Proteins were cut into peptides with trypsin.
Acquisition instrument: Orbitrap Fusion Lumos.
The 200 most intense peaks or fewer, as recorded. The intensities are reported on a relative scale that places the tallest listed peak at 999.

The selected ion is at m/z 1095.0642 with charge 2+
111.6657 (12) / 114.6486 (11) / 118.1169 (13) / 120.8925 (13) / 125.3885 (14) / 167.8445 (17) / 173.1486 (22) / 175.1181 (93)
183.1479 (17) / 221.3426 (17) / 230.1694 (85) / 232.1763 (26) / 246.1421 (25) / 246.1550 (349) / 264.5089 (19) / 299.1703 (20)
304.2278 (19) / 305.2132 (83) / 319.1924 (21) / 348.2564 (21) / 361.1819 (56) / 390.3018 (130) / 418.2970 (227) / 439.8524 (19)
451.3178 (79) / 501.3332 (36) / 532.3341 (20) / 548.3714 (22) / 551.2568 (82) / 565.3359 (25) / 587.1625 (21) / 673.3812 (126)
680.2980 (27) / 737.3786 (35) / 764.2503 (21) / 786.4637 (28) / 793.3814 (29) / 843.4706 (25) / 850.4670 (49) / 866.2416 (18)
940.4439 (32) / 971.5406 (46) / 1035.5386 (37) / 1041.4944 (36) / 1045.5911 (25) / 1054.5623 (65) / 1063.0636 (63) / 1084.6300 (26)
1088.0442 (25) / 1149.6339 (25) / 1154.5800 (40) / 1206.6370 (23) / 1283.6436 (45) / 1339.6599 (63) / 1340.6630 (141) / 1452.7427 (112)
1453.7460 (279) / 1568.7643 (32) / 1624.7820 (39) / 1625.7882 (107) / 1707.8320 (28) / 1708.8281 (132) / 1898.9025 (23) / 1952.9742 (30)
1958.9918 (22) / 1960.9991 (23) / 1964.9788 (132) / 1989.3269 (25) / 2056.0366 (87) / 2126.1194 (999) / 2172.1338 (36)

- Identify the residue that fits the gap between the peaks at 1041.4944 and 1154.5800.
  Observed 113.0856, residue mass 113.0841, matched to leucine or isoleucine (L/I).

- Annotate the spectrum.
  175.1181 is y1 +R | 246.1550 is y2 +A | 361.1819 is y3 +D | 551.2568 is y4 +W[+3.9949] | 680.2980 is y5 +E | 793.3814 is y6 +L | 940.4439 is y7 +F | 1041.4944 is y8 +T | 1154.5800 is y9 +L | 1339.6599 is y11 +GQ | 1452.7427 is y12 +L | 1624.7820 is y14 +GD | 418.2970 is b1 +[+304.2071]-L | 565.3359 is b2 +M[+15.9949] | 737.3786 is b4 +GD | 850.4670 is b5 +L | 1035.5386 is b7 +GQ | 1707.8320 is y15-CH4SO | 501.3332 is b2-CH4SO | 673.3812 is b4-CH4SO | 786.4637 is b5-CH4SO | 971.5406 is b7-CH4SO | 1084.6300 is b8-CH4SO | 390.3018 is a1 | 1063.0636 is precursor-CH4SO(2+) | 299.1703 is int LGQ | 305.2132 is whole tag

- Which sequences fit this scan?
  [+304.2071]-LM[+15.9949]GDLGQLTFLEW[+3.9949]DAR
Confidence: 0.90

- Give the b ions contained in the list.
  b1, b2, b4, b5 and b7.